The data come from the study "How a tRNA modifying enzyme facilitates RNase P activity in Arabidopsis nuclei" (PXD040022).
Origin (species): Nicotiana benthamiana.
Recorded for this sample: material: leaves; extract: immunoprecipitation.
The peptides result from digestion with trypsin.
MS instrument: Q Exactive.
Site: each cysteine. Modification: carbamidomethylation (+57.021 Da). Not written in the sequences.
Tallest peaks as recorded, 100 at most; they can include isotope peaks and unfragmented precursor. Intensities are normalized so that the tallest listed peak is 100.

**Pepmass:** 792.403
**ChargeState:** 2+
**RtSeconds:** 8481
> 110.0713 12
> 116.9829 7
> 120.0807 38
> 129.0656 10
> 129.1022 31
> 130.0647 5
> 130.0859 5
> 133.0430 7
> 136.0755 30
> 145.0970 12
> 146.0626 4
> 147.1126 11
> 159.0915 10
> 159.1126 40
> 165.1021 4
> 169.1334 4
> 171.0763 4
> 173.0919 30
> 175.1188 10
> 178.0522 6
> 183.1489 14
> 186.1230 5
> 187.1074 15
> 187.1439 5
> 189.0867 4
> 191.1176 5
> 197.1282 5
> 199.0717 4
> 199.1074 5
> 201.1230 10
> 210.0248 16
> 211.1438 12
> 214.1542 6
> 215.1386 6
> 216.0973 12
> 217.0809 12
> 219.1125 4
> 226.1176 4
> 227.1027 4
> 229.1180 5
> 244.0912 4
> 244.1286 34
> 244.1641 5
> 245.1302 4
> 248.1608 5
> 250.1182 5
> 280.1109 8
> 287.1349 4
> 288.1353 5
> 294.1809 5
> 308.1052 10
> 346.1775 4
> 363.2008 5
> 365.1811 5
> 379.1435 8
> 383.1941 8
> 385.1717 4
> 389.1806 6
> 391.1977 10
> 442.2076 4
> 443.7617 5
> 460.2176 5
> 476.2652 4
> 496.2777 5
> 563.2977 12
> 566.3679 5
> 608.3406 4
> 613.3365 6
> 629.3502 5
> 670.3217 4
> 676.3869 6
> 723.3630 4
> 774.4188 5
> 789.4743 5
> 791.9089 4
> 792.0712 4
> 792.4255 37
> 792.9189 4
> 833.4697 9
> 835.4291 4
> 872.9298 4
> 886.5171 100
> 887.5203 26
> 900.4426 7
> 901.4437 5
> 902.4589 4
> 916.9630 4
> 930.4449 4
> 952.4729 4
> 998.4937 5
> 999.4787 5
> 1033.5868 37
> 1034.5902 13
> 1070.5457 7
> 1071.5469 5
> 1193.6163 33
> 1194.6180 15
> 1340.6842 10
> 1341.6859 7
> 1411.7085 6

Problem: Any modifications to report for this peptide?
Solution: No reportable modification.

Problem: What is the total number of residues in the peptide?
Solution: A total of 14 residues.

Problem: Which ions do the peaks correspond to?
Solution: [(120.0807, "immonium F"), (133.0430, "immonium C(cam)"), (145.0970, "a2"), (173.0919, "b2"), (175.1188, "y1"), (226.1176, "b3-H2O"), (244.1286, "b3"), (245.1302, "b3 M+1"), (363.2008, "a4"), (379.1435, "AFC internal"), (391.1977, "b4"), (443.7617, "y8(2+)"), (476.2652, "y4"), (563.2977, "y5"), (676.3869, "y6"), (886.5171, "y8"), (887.5203, "y8 M+1"), (1033.5868, "y9"), (1034.5902, "y9 M+1"), (1193.6163, "y10"), (1194.6180, "y10 M+1"), (1340.6842, "y11"), (1341.6859, "y11 M+1")]

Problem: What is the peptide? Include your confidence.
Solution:
1. TAAFCFPIISGIMR	90%

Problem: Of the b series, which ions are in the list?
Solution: b2, b3 and b4.

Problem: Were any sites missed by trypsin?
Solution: No.

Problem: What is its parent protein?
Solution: RNA helicase (LOC104220496, A0A1U7W4Y3, Nicotiana sylvestris), residues 204 to 217; it is shared, with other genes numbering 6.